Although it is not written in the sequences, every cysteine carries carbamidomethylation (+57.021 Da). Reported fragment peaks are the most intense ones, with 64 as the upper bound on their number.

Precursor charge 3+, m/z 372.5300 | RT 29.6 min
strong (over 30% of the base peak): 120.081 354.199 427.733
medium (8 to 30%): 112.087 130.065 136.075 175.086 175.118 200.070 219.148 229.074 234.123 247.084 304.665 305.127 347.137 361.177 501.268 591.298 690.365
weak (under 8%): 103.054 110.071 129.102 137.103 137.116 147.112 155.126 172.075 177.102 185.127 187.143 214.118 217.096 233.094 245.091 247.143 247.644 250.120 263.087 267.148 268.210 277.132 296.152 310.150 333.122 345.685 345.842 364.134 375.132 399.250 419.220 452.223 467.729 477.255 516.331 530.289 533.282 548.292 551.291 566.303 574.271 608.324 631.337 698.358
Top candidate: NFFVNYRR 0.99
Molecular formula: C52H74N16O12; Calculated monoisotopic mass: 1114.5672 Da; Intensity explained: 62%; Bond coverage: 6 of 7; Neutral mass: 1114.568 Da; Stretches of unproven order: Y6-R7
Assigned peaks:
175.118: y1+
247.644: y3++
608.324: y4+
304.665: y4++
354.199: y5++
427.733: y6++
501.268: y7++
477.255: y3-NH3+
591.298: y4-NH3+
296.152: y4-NH3++
690.365: y5-NH3+
345.685: y5-NH3++
419.220: y6-NH3++
245.091: b2-NH3+
234.123: a2+
214.118: VN internal
219.148: FV-CO internal
247.143: FV internal
533.282: VNYR internal
112.087: Imm-R-NH3
120.081: Imm-F
136.075: Imm-Y

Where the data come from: The specimen is from Homo sapiens. The sample: strain: HEK293; material: cells; extract: total proteome; method: SILAC labelling; fraction: 12. Proteins were proteolysed with trypsin. Fragmented using HCD.